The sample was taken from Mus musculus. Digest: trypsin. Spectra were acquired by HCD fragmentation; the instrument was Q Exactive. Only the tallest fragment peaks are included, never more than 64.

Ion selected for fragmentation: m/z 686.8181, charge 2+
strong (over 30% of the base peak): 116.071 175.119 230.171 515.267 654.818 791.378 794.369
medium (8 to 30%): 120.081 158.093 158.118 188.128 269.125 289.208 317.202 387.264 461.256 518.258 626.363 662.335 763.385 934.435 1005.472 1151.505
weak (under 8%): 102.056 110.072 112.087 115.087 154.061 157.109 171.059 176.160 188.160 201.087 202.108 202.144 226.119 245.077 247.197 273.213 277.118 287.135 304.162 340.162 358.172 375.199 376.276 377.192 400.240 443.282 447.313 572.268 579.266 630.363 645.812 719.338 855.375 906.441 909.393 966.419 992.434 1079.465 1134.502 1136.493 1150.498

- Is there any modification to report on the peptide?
  Yes; a TMT 6/10/11-plex tag on the N-terminus, oxidation on M2 and methylation on E6.

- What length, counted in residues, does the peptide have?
  Residue count: 9.

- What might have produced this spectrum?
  {"[TMT6plex]-SM[Oxidation]DFEE[Methyl]AER": "90%"}

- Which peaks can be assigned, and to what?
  [(654.818, "prec-CH4SO^2+"), (175.119, "y1"), (515.267, "b3-CH4SO"), (230.171, "intact tag"), (794.369, "y6"), (791.378, "b5-CH4SO"), (289.208, "a1"), (518.258, "y4"), (317.202, "b1"), (158.093, "y1-NH3"), (120.081, "Imm-F"), (934.435, "b6-CH4SO"), (1005.472, "b7-CH4SO"), (662.335, "b4-CH4SO"), (358.172, "y3-NH3"), (579.266, "b3"), (112.087, "Imm-R-NH3"), (992.434, "y8-CH4SO"), (375.199, "y3"), (102.056, "Imm-E"), (304.162, "y2"), (400.240, "b2-CH4SO"), (909.393, "y7"), (157.109, "y1-H2O"), (855.375, "b5"), (287.135, "y2-NH3")]

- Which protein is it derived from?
  Thioredoxin-like protein 1 (Txnl1, Q8CDN6), residues 203 to 211.

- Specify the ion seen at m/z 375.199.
  The peak at m/z 375.199 is assigned to y3, which represents the last 3 residues (AER), charge 1+.